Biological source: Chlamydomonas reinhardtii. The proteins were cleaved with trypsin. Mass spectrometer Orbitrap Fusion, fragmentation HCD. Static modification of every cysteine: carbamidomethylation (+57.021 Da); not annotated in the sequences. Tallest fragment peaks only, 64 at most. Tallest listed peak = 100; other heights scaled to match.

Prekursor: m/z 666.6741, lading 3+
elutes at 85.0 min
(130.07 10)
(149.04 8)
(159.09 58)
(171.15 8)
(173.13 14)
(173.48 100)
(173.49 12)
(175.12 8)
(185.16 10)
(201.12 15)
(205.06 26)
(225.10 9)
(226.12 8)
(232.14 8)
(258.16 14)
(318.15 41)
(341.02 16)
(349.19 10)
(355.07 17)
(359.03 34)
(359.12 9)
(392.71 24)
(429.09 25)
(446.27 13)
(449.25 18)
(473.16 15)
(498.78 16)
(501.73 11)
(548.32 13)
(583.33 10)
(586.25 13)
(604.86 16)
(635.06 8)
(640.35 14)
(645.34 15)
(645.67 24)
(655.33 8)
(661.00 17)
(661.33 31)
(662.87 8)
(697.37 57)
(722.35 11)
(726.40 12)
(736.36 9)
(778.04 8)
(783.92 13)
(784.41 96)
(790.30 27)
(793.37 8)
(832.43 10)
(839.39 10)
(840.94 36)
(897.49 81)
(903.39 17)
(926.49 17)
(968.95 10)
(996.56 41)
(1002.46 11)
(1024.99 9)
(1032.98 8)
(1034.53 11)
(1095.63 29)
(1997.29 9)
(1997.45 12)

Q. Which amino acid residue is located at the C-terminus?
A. It is arginine (R).

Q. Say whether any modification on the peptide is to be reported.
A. Yes, this peptide carries oxidation on M1.

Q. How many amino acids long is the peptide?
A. Residue count: 19.

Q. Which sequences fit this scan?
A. M[+15.9949]GLNDQDIVVLSGGHTLGR 0.99

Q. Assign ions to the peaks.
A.
173.13 internal-LS-CO
175.12 y1
201.12 internal-LS
205.06 b2
232.14 y2
318.15 b3
349.19 y7 2+
359.12 internal-DQD
392.71 y8 2+
446.27 y4
449.25 y9 2+
473.16 internal-NDQD
498.78 y10 2+
548.32 y11 2+
583.33 y5
604.86 y12 2+
640.35 y6
645.34 precursor-CH4SO 3+
645.67 precursor-CH4SO 3+ isotope
661.00 precursor-NH3 3+
661.33 precursor-NH3 3+ isotope
697.37 y7
726.40 y14 2+
783.92 y15 2+
784.41 y8
790.30 b7
832.43 y16-NH3 2+
839.39 b8-CH4SO
840.94 y16 2+
897.49 y9
903.39 b8
996.56 y10
1002.46 b9
1095.63 y11

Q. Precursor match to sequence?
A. From the calculated m/z, 666.6740, an error of +0.2 ppm follows.